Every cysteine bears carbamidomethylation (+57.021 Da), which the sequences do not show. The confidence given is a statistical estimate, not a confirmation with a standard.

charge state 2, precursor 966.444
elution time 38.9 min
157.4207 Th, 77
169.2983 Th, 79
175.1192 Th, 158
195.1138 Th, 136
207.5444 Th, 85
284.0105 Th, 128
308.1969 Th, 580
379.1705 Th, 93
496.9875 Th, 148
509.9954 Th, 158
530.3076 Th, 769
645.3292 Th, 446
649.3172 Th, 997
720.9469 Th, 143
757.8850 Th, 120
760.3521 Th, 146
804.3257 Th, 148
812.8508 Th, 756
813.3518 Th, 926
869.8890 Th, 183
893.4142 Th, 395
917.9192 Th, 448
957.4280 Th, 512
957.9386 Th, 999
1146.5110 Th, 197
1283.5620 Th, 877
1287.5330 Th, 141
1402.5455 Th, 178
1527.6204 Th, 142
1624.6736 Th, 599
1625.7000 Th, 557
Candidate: PPLPEDHQEEDDNLQR (secure)
Mods: none
Calculated monoisotopic mass: 1930.8657 Da
Matched intensity: 79%
Protein match: Evolutionarily conserved signaling intermediate in Toll pathway, mitochondrial (ECSIT, Q9BQ95)
Position in protein: 410-425
Annotated peaks:
175.1192,y(1)
195.1138,b(2)
308.1969,b(3)
530.3076,y(4)
645.3292,y(5)
649.3172,b(6)
760.3521,y(6)
804.3257,y(13)-NH3(2+)
812.8508,y(13)(2+)
813.3518,y(13)(2+) iso1
917.9192,y(15)(2+)
957.4280,parent-H2O(2+)
957.9386,parent-NH3(2+)
1146.5110,y(9)
1283.5620,y(10)
1287.5330,b(11)
1527.6204,y(12)
1624.6736,y(13)

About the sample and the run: The specimen is from Homo sapiens. Fragmentation by HCD.